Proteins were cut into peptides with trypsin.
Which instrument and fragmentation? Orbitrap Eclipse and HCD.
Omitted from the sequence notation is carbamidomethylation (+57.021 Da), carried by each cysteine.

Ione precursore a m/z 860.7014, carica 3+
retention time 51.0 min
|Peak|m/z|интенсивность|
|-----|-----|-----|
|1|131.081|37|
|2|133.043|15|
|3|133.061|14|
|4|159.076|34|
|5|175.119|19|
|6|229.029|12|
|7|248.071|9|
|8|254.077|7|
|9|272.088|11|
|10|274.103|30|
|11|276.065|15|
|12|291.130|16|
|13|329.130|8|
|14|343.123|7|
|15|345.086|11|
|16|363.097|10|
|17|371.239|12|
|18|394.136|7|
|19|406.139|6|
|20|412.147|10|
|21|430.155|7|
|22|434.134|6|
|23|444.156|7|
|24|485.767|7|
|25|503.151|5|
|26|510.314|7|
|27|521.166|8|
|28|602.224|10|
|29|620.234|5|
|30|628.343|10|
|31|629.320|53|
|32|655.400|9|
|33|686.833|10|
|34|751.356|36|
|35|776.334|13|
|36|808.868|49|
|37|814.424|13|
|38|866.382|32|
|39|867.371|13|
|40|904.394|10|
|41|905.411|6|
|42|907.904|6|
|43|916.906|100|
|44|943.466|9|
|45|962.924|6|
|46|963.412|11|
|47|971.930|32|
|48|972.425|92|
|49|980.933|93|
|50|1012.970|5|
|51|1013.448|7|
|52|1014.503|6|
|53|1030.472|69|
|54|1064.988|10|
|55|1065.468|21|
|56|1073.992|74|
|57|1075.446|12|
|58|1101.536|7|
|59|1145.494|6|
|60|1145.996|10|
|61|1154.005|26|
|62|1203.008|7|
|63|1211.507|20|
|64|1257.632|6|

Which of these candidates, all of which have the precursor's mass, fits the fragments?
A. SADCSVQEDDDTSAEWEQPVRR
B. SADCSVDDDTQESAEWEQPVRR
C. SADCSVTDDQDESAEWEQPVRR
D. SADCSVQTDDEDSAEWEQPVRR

Pick D, SADCSVQTDDEDSAEWEQPVRR. b and y ion matches: 16 for A, 15 for B, 16 for C and 20 for D.

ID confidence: firm
Ions assigned: 916.906 [y15 2+] | 980.933 [y16 2+] | 972.425 [y16-NH3 2+] | 1073.992 [y18 2+] | 1030.472 [y17 2+] | 629.320 [y10 2+] | 808.868 [y13 2+] | 131.081 [a2] | 751.356 [y12 2+] | 159.076 [b2] | 866.382 [y14 2+] | 971.930 [y16-H2O 2+] | 274.103 [b3] | 1154.005 [y19 2+] | 1065.468 [y18-NH3 2+] | 1211.507 [y20 2+] | 175.119 [y1] | 276.065 [int DC] | 133.043 [C(cam) immonium] | 345.086 [int DCS-H2O] | 363.097 [int DCS] | 1145.996 [y19-NH3 2+ iso1] | 602.224 [b6-H2O] | 686.833 [y11 2+] | 1064.988 [y18-H2O 2+] | 248.071 [int CS] | 655.400 [y5] | 521.166 [b5] | 510.314 [y4-NH3] | 1203.008 [y20-NH3 2+] | 485.767 [y7 2+] | 907.904 [y15-H2O 2+] | 1257.632 [y10] | 1145.494 [y19-NH3 2+] | 434.134 [b4] | 406.139 [a4] | 620.234 [b6] | 503.151 [b5-H2O]